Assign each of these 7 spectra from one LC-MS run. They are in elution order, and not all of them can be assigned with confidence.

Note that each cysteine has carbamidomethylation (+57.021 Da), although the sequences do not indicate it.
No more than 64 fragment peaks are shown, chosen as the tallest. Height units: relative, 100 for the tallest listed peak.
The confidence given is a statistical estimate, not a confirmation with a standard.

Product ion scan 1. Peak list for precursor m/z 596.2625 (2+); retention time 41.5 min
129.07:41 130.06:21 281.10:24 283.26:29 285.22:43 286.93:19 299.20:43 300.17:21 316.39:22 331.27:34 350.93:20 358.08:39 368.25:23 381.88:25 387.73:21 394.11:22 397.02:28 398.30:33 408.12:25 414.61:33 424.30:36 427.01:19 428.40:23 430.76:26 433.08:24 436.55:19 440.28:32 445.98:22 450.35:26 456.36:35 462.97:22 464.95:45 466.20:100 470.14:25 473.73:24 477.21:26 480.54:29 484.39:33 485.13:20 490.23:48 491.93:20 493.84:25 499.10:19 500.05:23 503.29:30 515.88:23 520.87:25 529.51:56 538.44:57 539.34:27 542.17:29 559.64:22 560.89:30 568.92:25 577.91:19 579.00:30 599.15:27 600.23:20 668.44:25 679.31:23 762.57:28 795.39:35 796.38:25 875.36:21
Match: KS(ph)TPVST(ph)PSK
P(correct): 30%
Next best: KS(ph)TPVSTPS(ph)K (30%); KS(ph)TPVS(ph)TPSK (10%); KST(ph)PVST(ph)PSK (5%)
The site of the modification is ambiguous.
Annotation (best match): 129.07 [y1-H2O]; 299.20 [b3-H3PO4]; 331.27 [y3]; 397.02 [b3]; 398.30 [y7^2]; 477.21 [b4-NH3]; 599.15 [y5]; 795.39 [y7]

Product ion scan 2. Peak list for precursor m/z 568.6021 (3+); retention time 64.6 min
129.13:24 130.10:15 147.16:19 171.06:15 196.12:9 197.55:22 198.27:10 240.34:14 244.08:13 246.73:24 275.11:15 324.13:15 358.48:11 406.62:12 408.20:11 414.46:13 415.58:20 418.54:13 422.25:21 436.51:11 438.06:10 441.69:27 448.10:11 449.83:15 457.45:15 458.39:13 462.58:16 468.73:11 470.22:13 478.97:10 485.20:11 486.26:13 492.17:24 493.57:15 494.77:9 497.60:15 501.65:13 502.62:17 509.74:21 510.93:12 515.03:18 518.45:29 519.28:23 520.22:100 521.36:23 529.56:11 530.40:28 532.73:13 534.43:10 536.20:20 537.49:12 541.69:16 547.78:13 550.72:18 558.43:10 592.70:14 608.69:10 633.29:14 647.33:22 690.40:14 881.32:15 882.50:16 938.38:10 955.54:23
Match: RS(ph)PVIGSS(ph)LENEKK
P(correct): 55%
Next best: RS(ph)PVIGS(ph)SLENEKK (40%)
The site of the modification is ambiguous.
Protein: Purine-cytosine permease FCY2 (FCY2, P17064)
Annotation (best match): 129.13 [a1 or y1-H2O]; 147.16 [y1]; 275.11 [y2]; 324.13 [b2]; 422.25 [b4-H3PO4]; 518.45 [y4]; 520.22 [b4]; 521.36 [b4+i]; 529.56 [b9^2]; 633.29 [b5]; 647.33 [y5]; 690.40 [b6]

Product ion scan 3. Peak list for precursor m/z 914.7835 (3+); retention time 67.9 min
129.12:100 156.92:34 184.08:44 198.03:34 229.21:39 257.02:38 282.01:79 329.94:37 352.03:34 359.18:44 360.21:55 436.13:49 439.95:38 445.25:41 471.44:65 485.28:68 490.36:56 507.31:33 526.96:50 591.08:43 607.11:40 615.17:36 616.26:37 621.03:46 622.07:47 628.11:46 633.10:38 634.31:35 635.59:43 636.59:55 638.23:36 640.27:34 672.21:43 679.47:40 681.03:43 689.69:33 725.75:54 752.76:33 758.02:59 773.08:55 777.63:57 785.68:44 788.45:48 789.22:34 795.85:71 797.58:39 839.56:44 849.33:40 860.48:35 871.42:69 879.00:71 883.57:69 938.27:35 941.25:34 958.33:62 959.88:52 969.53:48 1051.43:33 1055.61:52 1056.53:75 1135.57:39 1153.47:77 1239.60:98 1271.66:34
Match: KKPSITKLPASSS(ph)PSPSPTSSAS(ph)PSR
P(correct): 20%
Next best: KKPSITKLPASSSPS(ph)PSPTSSAS(ph)PSR (15%); KKPS(ph)ITKLPASSSPSPSPTSSAS(ph)PSR (15%)
The site of the modification is ambiguous.
Annotation (best match): 129.12 [b2^2]; 229.21 [a2]; 359.18 [y3]; 752.76 [y14^2]; 871.42 [y9-H3PO4]; 969.53 [y9]; 1055.61 [y11-H3PO4]; 1056.53 [y10]; 1153.47 [y11]

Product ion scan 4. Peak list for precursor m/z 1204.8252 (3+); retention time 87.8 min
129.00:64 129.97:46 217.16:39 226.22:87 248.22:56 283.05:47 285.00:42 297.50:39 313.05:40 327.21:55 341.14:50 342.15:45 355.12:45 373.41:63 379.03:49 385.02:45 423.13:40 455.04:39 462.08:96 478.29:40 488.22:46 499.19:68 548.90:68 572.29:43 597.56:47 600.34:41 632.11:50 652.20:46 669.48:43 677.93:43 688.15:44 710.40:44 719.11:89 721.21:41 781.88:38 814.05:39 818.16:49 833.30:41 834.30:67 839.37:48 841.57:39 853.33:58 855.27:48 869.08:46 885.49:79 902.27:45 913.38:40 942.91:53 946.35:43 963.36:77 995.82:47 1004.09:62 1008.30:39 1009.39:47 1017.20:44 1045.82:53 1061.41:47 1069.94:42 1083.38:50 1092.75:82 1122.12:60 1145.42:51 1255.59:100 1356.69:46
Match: GAGADATDTQEQDDVGGSGTT(ph)QNTYEEDQEDVTK
P(correct): 40%
Next best: GAGADATDTQEQDDVGGS(ph)GTTQNTYEEDQEDVTK (20%); GAGADATDTQEQDDVGGSGT(ph)TQNTYEEDQEDVTK (20%); GAGADATDTQEQDDVGGSGTTQNT(ph)YEEDQEDVTK (5%)
The site of the modification is ambiguous.
Protein: Midasin (MDN1, Q12019)
Annotation (best match): 129.00 [b2 or y1-H2O]; 248.22 [y2]; 462.08 [y4]; 719.11 [y6]; 834.30 [y7]; 963.36 [y8]; 1008.30 [b21^2]; 1069.94 [y19^2]; 1145.42 [b12]; 1255.59 [y10]; 1356.69 [y11]

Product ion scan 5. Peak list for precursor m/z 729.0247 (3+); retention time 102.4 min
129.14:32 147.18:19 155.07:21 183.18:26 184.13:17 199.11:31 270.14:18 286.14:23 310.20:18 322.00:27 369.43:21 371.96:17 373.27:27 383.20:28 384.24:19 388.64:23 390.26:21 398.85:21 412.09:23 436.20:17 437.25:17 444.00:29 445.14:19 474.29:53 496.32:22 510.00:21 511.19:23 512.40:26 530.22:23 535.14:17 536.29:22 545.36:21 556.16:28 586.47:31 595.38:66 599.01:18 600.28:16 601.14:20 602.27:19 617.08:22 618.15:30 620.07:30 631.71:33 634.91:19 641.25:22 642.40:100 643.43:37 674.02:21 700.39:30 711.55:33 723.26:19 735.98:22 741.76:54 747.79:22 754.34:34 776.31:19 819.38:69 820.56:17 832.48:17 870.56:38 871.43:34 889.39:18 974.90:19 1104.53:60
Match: SRASQSSDSES(ph)IEVPTAILK
P(correct): 60%
Next best: SRASQSSDS(ph)ESIEVPTAILK (35%)
The site of the modification is ambiguous.
Protein: Intermembrane lipid transfer protein VPS13 (VPS13, Q07878)
Annotation (best match): 129.14 [y1-H2O]; 147.18 [y1]; 373.27 [y3]; 530.22 [b5]; 545.36 [y5]; 600.28 [b6-NH3]; 634.91 [y12-H3PO4^2]; 642.40 [y6]; 643.43 [y6+i]; 674.02 [b13-H3PO4^2]; 735.98 [y14-H3PO4^2]; 741.76 [y13^2]; 819.38 [b8]; 820.56 [b8+i]; 870.56 [y8]; 889.39 [b9-NH3]

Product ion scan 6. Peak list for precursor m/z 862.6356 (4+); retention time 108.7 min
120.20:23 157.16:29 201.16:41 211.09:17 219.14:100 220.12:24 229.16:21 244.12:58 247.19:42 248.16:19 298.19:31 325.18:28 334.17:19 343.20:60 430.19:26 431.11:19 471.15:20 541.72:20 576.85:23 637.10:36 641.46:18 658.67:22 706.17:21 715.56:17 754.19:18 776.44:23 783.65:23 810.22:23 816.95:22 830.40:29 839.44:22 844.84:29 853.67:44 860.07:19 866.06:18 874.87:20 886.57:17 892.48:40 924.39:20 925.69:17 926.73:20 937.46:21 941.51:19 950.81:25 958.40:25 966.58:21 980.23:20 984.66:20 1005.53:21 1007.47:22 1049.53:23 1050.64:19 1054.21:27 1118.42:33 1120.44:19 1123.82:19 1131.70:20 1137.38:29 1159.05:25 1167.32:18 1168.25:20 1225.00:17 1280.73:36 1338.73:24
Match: VFSPMNPINDSHFNENIELS(ph)PHQHATS(ph)PK
P(correct): 60%
Next best: VFSPMNPINDS(ph)HFNENIELSPHQHATS(ph)PK (25%); VFS(ph)PMNPINDSHFNENIELSPHQHATS(ph)PK (5%)
The site of the modification is ambiguous.
Protein: Zinc finger protein MSN4 (MSN4, P33749)
Annotation (best match): 120.20 [Imm-F]; 157.16 [y3-H3PO4^2]; 219.14 [a2]; 229.16 [b2-H2O]; 244.12 [y2]; 247.19 [b2]; 334.17 [b3]; 541.72 [y9^2]; 816.95 [y20^3]; 830.40 [y7-H2O]; 860.07 [y14^2]; 886.57 [b8]; 892.48 [y22^3]; 924.39 [y15^2]; 1118.42 [y19-H3PO4^2]; 1123.82 [y18^2]; 1167.32 [y19^2]; 1225.00 [y20^2]

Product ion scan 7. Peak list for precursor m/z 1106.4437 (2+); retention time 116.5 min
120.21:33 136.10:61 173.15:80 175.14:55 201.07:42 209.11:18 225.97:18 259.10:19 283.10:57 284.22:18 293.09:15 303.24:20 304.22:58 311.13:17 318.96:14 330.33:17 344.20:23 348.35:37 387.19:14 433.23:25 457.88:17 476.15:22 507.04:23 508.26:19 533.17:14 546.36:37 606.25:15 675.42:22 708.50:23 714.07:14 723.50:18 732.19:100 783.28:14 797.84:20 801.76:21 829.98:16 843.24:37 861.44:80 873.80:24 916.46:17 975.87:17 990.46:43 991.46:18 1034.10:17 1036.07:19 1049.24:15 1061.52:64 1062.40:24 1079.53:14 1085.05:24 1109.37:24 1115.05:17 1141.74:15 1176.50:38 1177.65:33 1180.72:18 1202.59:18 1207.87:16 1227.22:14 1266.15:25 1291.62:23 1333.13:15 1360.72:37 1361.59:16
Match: SLFYENS(ph)DDAEEGEIEER
P(correct): 70%
Next best: SLFY(ph)ENSDDAEEGEIEER (25%)
The site of the modification is ambiguous.
Protein: Inner kinetochore subunit OKP1 (OKP1, P53298)
Annotation (best match): 120.21 [Imm-F]; 136.10 [Imm-Y]; 173.15 [a2]; 175.14 [y1]; 201.07 [b2]; 304.22 [y2]; 348.35 [b3]; 433.23 [y3]; 546.36 [y4]; 675.42 [y5]; 732.19 [y6]; 861.44 [y7]; 990.46 [y8]; 991.46 [y8+i]; 1061.52 [y9]; 1062.40 [y9+i]; 1176.50 [y10]; 1177.65 [y10+i]; 1291.62 [y11]

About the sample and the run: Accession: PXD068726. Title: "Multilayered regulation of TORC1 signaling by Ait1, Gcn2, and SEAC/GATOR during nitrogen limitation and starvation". The sample analysed here came from Saccharomyces cerevisiae. Proteins were cut into peptides with trypsin. Acquisition instrument: Orbitrap Fusion Lumos. Fragment masses are of low resolution, good to about 0.5 m/z.